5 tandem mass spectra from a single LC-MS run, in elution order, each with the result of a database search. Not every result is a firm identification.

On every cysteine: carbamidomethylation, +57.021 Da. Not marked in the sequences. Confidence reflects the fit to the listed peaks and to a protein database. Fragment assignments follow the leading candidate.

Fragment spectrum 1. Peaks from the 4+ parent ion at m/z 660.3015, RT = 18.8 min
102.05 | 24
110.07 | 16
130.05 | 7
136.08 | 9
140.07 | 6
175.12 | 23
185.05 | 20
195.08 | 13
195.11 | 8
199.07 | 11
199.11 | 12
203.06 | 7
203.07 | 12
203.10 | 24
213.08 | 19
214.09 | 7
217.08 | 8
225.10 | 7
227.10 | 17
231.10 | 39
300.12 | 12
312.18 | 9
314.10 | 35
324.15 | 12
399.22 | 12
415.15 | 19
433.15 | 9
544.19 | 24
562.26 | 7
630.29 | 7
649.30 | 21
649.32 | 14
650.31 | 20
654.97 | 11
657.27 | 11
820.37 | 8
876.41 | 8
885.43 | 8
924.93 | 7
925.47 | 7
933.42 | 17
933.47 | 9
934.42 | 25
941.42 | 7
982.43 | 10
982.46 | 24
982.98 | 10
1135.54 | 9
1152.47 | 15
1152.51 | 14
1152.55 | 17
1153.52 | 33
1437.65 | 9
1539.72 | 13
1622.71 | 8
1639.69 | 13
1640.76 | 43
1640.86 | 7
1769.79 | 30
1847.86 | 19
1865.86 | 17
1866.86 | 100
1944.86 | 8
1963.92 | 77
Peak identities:
ion	m/z
y1	175.12
y2	312.18
y3	399.22
y5	649.30
y7	941.42
y9	1152.51
y11	1437.65
y13^2	820.37
y15	1865.86
y15^2	933.42
y16^3	654.97
y19^2	1153.52
b4	433.15
y13-NH3	1622.71
y15-H2O	1847.86
y15-NH3^2	924.93
y16-H2O	1944.86
b2-H2O	185.05
b3-H2O	314.10
b4-H2O	415.15
b5-H2O	544.19
b6-H2O	657.27
immonium E	102.05
immonium H	110.07
immonium Y	136.08
y15 M+1	1866.86
Best hit: DSETELPPETTERPNYESYSHR as its M+1 isotope - 0.90
Matched intensity: 45%
Residues whose order the peaks leave open: D1-E3, E5-L6, P8-E9, E12-R13, P14-N15, Y16-E17, S18-Y19

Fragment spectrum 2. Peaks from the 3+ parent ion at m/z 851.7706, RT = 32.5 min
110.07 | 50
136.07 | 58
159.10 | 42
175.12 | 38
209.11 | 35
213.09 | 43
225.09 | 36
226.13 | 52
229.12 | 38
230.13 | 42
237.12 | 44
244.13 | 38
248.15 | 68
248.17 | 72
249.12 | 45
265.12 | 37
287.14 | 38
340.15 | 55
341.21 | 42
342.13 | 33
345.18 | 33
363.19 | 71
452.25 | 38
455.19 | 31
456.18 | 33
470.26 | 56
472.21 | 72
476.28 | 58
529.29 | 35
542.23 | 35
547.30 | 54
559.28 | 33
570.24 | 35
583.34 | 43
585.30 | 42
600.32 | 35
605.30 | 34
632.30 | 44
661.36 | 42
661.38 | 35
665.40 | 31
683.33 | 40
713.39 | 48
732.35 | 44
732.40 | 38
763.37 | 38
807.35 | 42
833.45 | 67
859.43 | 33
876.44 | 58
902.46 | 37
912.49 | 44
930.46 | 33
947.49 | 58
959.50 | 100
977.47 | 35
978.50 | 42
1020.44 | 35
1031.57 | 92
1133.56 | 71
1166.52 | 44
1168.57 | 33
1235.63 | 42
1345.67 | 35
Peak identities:
ion	m/z
y3	363.19
y4	476.28
y5	547.30
y6	661.36
y7	732.40
y8	833.45
y9	947.49
y10	1133.56
y13^2	732.35
b2	265.12
b5	605.30
b7	763.37
b8	876.44
y3-H2O	345.18
y4-NH3^2	230.13
y5-H2O	529.29
y9-NH3	930.46
y12-NH3	1345.67
b8-NH3	859.43
b9-H2O	959.50
b16-H2O^2	902.46
a2	237.12
int. NTA	287.14
int. PTGLT	470.26
immonium Y	136.07
Best hit: YTDKPTGLTLTQTWNTANALDTK - 0.99
Precursor mass error: +5.5 ppm
Matched intensity: 42%
Residues whose order the peaks leave open: Y1-T2, D3-P5, T6-G7, T9-L10, T11-T13, D21-K23

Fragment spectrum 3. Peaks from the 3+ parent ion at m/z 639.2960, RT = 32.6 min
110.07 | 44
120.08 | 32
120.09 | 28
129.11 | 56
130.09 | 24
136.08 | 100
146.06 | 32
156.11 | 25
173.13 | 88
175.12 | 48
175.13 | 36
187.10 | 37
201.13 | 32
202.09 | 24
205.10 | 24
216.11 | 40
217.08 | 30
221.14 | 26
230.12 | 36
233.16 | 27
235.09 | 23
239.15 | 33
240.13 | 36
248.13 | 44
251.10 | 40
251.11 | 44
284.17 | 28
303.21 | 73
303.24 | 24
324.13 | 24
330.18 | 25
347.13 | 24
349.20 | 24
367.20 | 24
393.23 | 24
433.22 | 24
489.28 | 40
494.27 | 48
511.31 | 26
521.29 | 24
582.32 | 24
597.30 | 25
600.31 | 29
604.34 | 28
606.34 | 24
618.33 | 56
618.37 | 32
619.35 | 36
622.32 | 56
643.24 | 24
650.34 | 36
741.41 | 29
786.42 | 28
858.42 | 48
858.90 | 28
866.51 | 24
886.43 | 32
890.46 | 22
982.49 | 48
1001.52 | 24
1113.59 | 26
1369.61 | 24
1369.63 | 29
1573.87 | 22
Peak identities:
ion	m/z
y3	393.23
y4	494.27
y7	886.43
y9	1113.59
y8-H2O	982.49
b3-H2O	347.13
immonium Y	136.08
Best hit: NYSNYCINTYQTAFR as its M+1 isotope - 0.20 / GSGSNWNVYAFGTGSAGRK - 0.15
The evidence is split between these peptides.

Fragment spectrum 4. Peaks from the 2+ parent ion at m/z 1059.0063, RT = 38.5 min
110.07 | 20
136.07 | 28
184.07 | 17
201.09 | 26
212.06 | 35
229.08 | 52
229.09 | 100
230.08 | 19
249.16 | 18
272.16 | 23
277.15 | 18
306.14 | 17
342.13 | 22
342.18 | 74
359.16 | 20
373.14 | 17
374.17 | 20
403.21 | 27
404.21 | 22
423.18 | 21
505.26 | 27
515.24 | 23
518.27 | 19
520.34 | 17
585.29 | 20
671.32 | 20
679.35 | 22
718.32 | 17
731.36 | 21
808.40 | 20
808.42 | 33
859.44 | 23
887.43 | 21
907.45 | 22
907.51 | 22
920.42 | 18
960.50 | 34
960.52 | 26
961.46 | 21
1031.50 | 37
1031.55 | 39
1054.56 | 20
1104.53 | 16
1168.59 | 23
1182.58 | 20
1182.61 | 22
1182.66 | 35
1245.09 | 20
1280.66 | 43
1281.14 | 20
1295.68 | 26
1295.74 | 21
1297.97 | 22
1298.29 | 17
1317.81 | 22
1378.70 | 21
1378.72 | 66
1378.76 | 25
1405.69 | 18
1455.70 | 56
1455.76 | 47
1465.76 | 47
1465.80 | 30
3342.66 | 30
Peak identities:
ion	m/z
y3	403.21
y5	679.35
y6	808.40
y9	1182.61
y10	1295.68
y11	1455.70
b3-H2O	373.14
immonium Y	136.07
Best hit: EFNAAECLQFVELYMPR - 0.90
Precursor mass error: +10.5 ppm
Matched intensity: 12%
Residues whose order the peaks leave open: E1-E6, Q9-V11, L13-Y14, M15-R17

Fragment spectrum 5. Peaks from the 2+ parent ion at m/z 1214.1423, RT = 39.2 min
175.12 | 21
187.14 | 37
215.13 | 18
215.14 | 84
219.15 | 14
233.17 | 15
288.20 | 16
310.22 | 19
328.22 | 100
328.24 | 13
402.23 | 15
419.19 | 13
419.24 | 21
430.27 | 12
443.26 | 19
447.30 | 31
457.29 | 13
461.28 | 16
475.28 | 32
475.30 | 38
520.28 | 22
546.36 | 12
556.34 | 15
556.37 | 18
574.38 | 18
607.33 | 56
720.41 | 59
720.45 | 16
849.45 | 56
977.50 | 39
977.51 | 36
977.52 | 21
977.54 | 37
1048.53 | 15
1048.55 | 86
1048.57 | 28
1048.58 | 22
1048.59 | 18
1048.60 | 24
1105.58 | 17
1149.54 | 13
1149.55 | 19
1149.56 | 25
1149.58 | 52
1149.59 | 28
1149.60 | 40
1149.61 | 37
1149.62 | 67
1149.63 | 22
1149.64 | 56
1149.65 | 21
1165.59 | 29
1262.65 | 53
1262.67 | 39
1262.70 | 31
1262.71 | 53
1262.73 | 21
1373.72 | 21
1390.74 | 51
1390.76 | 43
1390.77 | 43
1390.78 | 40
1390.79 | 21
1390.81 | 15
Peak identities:
ion	m/z
y1	175.12
y2	288.20
y3	419.24
y4	520.28
y5	607.33
y6	720.41
y7	849.45
y8	977.51
y9	1048.55
y10	1149.59
y11	1262.67
y12	1390.74
b2	215.14
b3	328.22
b4	475.30
b11	1165.59
y12-NH3	1373.72
b3-H2O	310.22
b4-H2O	457.29
b5-H2O	556.34
a2	187.14
a4	447.30
int. FVGD	419.19
Best hit: TILFVGDGSFQLTAQELSTMIR - 0.99
Precursor mass error: +7.6 ppm
Matched intensity: 44%
Residues whose order the peaks leave open: T1-I2, V5-F10

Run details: Digested with trypsin.